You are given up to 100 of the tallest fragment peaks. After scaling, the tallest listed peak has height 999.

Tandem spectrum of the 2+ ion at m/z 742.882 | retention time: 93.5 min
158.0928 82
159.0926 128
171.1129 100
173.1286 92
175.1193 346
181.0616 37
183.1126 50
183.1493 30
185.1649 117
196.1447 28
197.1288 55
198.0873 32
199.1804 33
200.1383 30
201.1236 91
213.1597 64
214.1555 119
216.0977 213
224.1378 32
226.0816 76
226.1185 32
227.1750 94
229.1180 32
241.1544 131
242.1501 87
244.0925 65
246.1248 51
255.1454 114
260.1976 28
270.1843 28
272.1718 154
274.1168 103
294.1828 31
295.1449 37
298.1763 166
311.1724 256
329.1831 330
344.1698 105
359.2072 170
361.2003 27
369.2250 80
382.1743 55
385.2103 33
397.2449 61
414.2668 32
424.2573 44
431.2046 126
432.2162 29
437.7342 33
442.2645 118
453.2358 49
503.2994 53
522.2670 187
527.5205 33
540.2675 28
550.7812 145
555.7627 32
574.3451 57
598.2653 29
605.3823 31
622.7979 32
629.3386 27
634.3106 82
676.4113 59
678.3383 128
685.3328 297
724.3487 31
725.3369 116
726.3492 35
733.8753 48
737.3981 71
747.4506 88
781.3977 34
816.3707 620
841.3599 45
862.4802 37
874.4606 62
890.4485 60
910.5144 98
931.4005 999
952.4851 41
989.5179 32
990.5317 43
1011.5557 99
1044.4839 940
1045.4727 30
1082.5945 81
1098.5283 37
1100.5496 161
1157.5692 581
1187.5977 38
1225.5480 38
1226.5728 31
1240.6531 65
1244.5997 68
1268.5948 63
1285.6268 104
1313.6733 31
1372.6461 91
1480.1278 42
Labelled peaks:
* 298.1763 = b3
* 1100.5496 = y9
* 550.7812 = y9²⁺
* 241.1544 = b2
* 159.0926 = immonium W
* 737.3981 = y6
* 1244.5997 = y11
* 213.1597 = a2
* 874.4606 = y7
* 574.3451 = y5
* 503.2994 = y4
* 733.8753 = precursor-H2O²⁺
* 1225.5480 = b11
* 1187.5977 = y10
* 437.7342 = y7²⁺
* 385.2103 = b4
* 622.7979 = y11²⁺
* 260.1976 = y2
* 270.1843 = a3
Sequence: [Formyl]-VIGSPEHYAWGIK
Probability correct: 40%
Other contenders: none close

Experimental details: Sample: Bombyx mori. Digestion was done with trypsin. Acquired on Orbitrap Exploris 480 with HCD.